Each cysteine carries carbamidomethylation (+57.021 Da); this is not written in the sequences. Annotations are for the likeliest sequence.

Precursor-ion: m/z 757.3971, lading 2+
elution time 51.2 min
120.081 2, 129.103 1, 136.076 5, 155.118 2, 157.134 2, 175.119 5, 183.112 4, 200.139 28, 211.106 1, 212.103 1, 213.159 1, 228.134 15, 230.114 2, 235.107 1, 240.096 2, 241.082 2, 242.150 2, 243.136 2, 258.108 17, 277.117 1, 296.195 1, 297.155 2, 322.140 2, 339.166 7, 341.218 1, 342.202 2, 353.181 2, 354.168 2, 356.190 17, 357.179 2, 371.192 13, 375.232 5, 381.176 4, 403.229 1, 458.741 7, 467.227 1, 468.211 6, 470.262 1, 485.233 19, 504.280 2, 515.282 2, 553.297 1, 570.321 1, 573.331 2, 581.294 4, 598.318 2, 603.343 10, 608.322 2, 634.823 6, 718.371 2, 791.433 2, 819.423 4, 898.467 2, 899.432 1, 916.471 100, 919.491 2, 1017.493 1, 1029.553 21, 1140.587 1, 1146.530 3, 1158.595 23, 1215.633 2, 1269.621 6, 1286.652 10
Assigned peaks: 916.471 y8 | 200.139 a2 | 1158.595 y10 | 1029.553 y9 | 485.233 b4 | 258.108 internal QE | 356.190 b3 | 228.134 b2 | 371.192 internal LQE | 603.343 y5 | 1286.652 y11 | 339.166 b3-NH3 | 458.741 y8²⁺ | 634.823 y11-H2O²⁺ | 468.211 b4-NH3 | 1269.621 y11-NH3 | 375.232 y3 | 175.119 y1 | 581.294 b5-NH3 | 819.423 y7 | 240.096 internal QE-H2O | 242.150 internal LQ | 504.280 y4 | 598.318 b5 | 515.282 y9²⁺ | 898.467 y8-H2O | 243.136 internal EL | 230.114 internal QE-CO | 718.371 y6 | 353.181 internal LQE-H2O | 1140.587 y10-H2O | 899.432 y8-NH3 | 570.321 a5 | 467.227 b4-H2O | 211.106 b2-NH3
Proposed peptides:
  NLQELPTDVESLR (0.99)
Calculated monoisotopic mass: 1512.7784 Da; Intensity explained: 86%; Bond coverage: 10 of 12; Protein: Membrane spanning protein (RAM_02195, A0A9R0NQV5); Precursor neutral mass: 1512.780 Da

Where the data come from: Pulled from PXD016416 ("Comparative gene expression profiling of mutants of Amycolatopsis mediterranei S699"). The biological source of the sample is Amycolatopsis mediterranei S699. Conditions of this sample: material: cells. The peptides come from proteins digested with trypsin. Run on Q Exactive.